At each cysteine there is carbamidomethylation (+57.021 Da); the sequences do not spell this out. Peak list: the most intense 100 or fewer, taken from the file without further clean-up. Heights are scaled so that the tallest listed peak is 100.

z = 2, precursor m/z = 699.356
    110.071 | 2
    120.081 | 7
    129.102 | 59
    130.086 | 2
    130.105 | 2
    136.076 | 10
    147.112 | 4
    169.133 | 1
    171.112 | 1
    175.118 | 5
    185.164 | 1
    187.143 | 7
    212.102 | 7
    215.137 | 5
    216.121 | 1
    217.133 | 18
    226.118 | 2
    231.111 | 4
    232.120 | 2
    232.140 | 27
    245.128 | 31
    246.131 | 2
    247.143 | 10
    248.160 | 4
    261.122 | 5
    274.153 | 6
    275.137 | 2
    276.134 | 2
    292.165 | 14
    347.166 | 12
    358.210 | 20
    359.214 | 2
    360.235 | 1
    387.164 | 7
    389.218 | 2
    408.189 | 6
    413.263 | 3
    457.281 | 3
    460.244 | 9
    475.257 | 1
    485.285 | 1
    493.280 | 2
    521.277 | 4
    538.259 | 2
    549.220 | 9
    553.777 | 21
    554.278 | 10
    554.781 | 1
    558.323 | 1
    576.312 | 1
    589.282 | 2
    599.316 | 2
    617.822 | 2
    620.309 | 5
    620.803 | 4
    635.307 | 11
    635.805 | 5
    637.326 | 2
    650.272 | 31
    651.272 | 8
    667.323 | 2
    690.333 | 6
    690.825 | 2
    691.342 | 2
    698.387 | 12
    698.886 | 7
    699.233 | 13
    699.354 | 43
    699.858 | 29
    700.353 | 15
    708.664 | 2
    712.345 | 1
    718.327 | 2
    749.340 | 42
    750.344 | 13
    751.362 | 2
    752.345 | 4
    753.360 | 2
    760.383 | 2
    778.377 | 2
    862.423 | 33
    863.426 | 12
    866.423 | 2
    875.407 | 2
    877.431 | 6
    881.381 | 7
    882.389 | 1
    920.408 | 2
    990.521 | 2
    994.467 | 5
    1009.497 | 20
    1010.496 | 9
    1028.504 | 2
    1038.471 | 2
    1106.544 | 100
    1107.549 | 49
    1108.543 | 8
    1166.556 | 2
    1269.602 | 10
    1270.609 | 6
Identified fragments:
175.118 → y(1)
232.140 → y(2)
347.166 → y(3)
549.220 → y(5)
650.272 → y(6)
749.340 → y(7)
862.423 → y(8)
1009.497 → y(9)
1106.544 → y(10)
553.777 → y(10)²⁺
1269.602 → y(11)
635.307 → y(11)²⁺
292.165 → b(2)
389.218 → b(3)
274.153 → b(2)-H2O
275.137 → b(2)-NH3
460.244 → b(8)-NH3²⁺
699.354 → precursor²⁺
217.133 → internal PF-CO
245.128 → internal PF
261.122 → internal YP
358.210 → internal PFI
408.189 → internal YPF
457.281 → internal PFIV
521.277 → internal YPFI
558.323 → internal PFIVT
120.081 → Imm-F
136.076 → Imm-Y
246.131 → internal PF iso1
359.214 → internal PFI iso1
554.278 → y(10)²⁺ iso1
554.781 → y(10)²⁺ iso2
635.805 → y(11)²⁺ iso1
651.272 → y(6) iso1
699.858 → precursor²⁺ iso1
750.344 → y(7) iso1
863.426 → y(8) iso1
1010.496 → y(9) iso1
1107.549 → y(10) iso1
1108.543 → y(10) iso2
1270.609 → y(11) iso1
Ranked matches:
1. KYPFIVTSDDGR (confident)
Modified residues: none
Elemental formula: C63H96N16O20
Protein match: 5'-nucleotidase (NT5E, P21589)
Protein positions: 262-273
Precursor neutral mass: 1396.697 Da
Stretches of unproven order: S8-D9

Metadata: The sample originates from Homo sapiens. Peptides were fragmented with HCD.